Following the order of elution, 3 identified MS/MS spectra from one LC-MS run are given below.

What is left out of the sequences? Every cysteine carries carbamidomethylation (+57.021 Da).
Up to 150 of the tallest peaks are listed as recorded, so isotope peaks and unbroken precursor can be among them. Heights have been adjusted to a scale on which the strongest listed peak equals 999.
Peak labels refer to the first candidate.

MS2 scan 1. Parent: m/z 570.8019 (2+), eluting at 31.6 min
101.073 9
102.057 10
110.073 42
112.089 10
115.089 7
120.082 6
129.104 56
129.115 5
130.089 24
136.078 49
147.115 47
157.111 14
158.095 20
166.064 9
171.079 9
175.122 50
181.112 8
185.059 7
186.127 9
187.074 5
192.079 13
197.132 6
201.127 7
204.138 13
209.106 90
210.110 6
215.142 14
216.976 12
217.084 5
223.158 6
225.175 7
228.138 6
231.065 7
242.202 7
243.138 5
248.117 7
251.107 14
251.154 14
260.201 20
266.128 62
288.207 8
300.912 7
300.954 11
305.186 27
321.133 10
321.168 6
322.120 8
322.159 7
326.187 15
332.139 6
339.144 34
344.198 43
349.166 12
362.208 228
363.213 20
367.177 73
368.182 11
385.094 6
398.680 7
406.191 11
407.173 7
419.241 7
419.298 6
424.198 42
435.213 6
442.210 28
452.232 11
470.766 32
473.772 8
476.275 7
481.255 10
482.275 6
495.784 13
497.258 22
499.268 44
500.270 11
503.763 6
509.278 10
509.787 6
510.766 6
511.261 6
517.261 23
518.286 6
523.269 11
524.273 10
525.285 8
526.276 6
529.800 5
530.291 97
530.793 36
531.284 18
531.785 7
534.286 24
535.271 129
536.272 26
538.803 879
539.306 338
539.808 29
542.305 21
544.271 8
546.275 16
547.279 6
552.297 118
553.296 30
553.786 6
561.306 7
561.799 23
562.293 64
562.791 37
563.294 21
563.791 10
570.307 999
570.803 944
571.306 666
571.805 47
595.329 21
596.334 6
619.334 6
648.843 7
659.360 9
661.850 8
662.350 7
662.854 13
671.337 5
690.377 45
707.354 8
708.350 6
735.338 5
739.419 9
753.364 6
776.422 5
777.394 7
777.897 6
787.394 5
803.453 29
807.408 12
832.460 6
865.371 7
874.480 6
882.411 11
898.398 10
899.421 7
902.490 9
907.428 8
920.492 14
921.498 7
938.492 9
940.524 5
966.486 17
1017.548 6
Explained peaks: 175.122 = y1 +R, 595.329 = y5, 546.275 = b4, 659.360 = b5 +I, 966.486 = b8 +GSY, 158.095 = y1-17, 482.275 = b4-64, 129.115 = a1, 242.202 = a2, 561.799 = precursor-18^2+, 562.293 = precursor-17^2+, 136.078 = Imm-Y, 547.279 = b4 M+1, 562.791 = precursor-17^2+ M+1, 563.294 = precursor-17^2+ M+2, 563.791 = precursor-17^2+ M+3, 596.334 = y5 M+1
Candidates:
#1 RLM[Oxidation]EIGSYR [fairly high, 85%]
Bond coverage: 3 of 8
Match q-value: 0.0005

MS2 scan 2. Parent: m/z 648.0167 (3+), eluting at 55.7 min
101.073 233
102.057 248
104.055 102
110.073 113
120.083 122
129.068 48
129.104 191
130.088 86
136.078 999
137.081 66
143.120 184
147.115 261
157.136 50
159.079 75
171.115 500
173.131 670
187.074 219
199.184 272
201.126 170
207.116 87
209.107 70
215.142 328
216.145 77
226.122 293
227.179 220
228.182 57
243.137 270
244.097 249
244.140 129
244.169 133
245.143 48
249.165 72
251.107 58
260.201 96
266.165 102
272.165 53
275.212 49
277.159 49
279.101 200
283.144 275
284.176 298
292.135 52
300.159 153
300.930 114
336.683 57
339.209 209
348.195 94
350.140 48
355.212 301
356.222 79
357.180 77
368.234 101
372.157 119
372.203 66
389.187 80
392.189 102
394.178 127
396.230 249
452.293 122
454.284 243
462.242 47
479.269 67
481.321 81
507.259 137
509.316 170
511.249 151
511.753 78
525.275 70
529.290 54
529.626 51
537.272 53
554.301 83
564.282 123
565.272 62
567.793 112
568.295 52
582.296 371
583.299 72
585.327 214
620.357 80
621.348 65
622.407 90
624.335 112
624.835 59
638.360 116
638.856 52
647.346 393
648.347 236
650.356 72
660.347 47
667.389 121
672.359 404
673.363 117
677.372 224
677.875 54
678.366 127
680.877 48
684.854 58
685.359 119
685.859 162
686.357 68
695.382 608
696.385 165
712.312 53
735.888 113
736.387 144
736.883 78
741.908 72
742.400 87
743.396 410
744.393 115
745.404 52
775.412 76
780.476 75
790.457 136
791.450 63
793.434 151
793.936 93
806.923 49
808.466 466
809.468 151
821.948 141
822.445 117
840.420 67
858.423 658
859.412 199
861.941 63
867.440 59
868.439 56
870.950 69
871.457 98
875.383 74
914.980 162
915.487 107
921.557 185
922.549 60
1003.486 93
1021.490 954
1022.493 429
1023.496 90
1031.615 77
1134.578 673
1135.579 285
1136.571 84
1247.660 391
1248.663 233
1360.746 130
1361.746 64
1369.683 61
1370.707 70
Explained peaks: 147.115 = y1 +K, 284.176 = y2 +H, 355.212 = y3 +A, 454.284 = y4 +V, 585.327 = y5 +M, 672.359 = y6 +S, 336.683 = y6^2+, 743.396 = y7 +A, 372.203 = y7^2+, 858.423 = y8 +D, 1021.490 = y9 +Y, 511.249 = y9^2+, 1134.578 = y10 +I, 567.793 = y10^2+, 1247.660 = y11 +I, 624.335 = y11^2+, 1360.746 = y12 +I, 680.877 = y12^2+, 793.434 = y14^2+ +PQ, 821.948 = y15^2+ +G, 914.980 = y17^2+ +GE, 171.115 = b2 +LG, 300.159 = b3 +E, 357.180 = b4 +G, 582.296 = b6 +PQ, 695.382 = b7 +I, 808.466 = b8 +I, 921.557 = b9 +I, 129.104 = y1-18, 130.088 = y1-17, 266.165 = y2-18, 840.420 = y8-18, 1003.486 = y9-18, 736.387 = y13-17^2+, 564.282 = b6-18, 565.272 = b6-17, 677.372 = b7-18, 790.457 = b8-18, 143.120 = a2, 272.165 = a3, 554.301 = a6, 667.389 = a7, 780.476 = a8, 159.079 = int. AS, 187.074 = int. GE, 199.184 = int. II-28, 209.107 = int. AH, 226.122 = int. PQ, 227.179 = int. II, 244.097 = int. GEG, 249.165 = int. IY-28, 251.107 = int. YD-28, 277.159 = int. IY, 279.101 = int. YD, 283.144 = int. GPQ, 339.209 = int. PQI, 350.140 = int. YDA, 392.189 = int. IYD, 396.230 = int. GPQI, 452.293 = int. PQII, 101.073 = Imm-Q, 102.057 = Imm-E, 104.055 = Imm-M, 110.073 = Imm-H, 136.078 = Imm-Y, 137.081 = Imm-Y M+1, 228.182 = int. II M+1, 511.753 = y9^2+ M+1, 568.295 = y10^2+ M+1, 583.299 = b6 M+1, 624.835 = y11^2+ M+1, 673.363 = y6 M+1, 696.385 = b7 M+1, 736.883 = y13-17^2+ M+1, 744.393 = y7 M+1, 793.936 = y14^2+ M+1, 809.468 = b8 M+1, 822.445 = y15^2+ M+1, 915.487 = y17^2+ M+1, 1022.493 = y9 M+1, 1023.496 = y9 M+2, 1135.579 = y10 M+1, 1248.663 = y11 M+1, 1361.746 = y12 M+1
Candidates:
#1 LGEGPQIIIYDASMVAHK [high, 99%]
Bond coverage: 16 of 17
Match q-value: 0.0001

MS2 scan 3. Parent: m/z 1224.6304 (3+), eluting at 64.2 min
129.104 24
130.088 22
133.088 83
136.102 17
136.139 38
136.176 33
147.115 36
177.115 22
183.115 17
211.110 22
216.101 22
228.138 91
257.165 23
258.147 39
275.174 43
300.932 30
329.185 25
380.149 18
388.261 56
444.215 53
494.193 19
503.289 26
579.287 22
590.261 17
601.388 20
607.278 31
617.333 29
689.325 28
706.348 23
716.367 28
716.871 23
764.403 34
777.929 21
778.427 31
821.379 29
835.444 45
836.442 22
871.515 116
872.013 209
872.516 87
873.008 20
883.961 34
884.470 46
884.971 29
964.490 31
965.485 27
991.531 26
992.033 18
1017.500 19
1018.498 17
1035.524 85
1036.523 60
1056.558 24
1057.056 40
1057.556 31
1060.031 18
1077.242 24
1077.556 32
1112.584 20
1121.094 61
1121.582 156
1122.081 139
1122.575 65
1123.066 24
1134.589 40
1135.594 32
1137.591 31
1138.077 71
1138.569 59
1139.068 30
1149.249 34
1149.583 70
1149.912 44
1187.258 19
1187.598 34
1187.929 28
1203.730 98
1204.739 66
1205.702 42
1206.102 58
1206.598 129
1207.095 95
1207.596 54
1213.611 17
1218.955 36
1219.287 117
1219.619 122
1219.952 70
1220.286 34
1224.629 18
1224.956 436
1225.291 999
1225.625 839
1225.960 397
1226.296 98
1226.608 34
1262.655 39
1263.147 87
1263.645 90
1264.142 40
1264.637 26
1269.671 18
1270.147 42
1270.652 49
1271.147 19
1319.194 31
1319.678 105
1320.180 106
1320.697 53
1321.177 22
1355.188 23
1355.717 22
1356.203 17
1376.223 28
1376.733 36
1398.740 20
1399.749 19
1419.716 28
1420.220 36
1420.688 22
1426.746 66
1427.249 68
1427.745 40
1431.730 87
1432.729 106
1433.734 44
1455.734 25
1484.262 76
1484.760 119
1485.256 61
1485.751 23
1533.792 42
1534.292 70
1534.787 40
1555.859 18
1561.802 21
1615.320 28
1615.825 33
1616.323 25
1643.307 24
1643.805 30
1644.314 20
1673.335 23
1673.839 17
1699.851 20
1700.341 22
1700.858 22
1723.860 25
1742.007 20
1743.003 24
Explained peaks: 147.115 = y1 +K, 275.174 = y2 +Q, 388.261 = y3 +L, 503.289 = y4 +D, 617.333 = y5 +N, 764.403 = y6 +F, 835.444 = y7 +A, 964.490 = y8 +E, 1035.524 = y9 +A, 1134.589 = y10 +V, 1431.730 = y13 +PAE, 716.367 = y13^2+, 1206.102 = y21^2+, 1262.655 = y22^2+ +L, 1319.194 = y23^2+ +L, 228.138 = b2 +LN, 329.185 = b3 +T, 444.215 = b4 +D, 607.278 = b5 +Y, 706.348 = b6 +V, 821.379 = b7 +D, 1398.740 = b12, 777.929 = b13^2+ +R, 883.961 = b15^2+ +PD, 1056.558 = b18^2+ +TLM, 1121.094 = b19^2+ +E, 129.104 = y1-18, 130.088 = y1-17, 257.165 = y2-18, 258.147 = y2-17, 211.110 = b2-17, 590.261 = b5-17, 689.325 = b6-17, 1017.500 = b9-18, 579.287 = a5, 1218.955 = precursor-17^3+, 1224.629 = precursor^3+, 380.149 = int. TDY, 494.193 = int. NTDY, 716.871 = y13^2+ M+1, 778.427 = b13^2+ M+1, 836.442 = y7 M+1, 884.470 = b15^2+ M+1, 884.971 = b15^2+ M+2, 965.485 = y8 M+1, 1018.498 = b9-18 M+1, 1036.523 = y9 M+1, 1057.056 = b18^2+ M+1, 1057.556 = b18^2+ M+2, 1135.594 = y10 M+1, 1206.598 = y21^2+ M+1, 1207.095 = y21^2+ M+2, 1207.596 = y21^2+ M+3, 1219.287 = precursor-17^3+ M+1, 1219.619 = precursor-17^3+ M+2, 1219.952 = precursor-17^3+ M+3, 1263.147 = y22^2+ M+1, 1263.645 = y22^2+ M+2, 1264.142 = y22^2+ M+3, 1399.749 = b12 M+1, 1432.729 = y13 M+1, 1433.734 = y13 M+2
Candidates:
#1 LNTDYVDTLLLHRPDTLMEPAEVAEAFNDLQK [high, 99%]
Bond coverage: 24 of 31
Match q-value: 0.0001

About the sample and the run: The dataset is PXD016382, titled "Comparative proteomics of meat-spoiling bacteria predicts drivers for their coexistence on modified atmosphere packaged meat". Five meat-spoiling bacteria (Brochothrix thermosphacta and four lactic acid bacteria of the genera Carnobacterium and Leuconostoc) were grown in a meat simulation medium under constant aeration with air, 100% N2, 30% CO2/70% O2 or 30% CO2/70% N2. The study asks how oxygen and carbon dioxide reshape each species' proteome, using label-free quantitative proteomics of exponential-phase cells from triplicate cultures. Sample details: material: bacterial cells; medium: meat simulation medium; time: exponential growth phase. The protein sample was treated with trypsin for digestion. MS/MS on Q Exactive HF-X, fragmentation by HCD.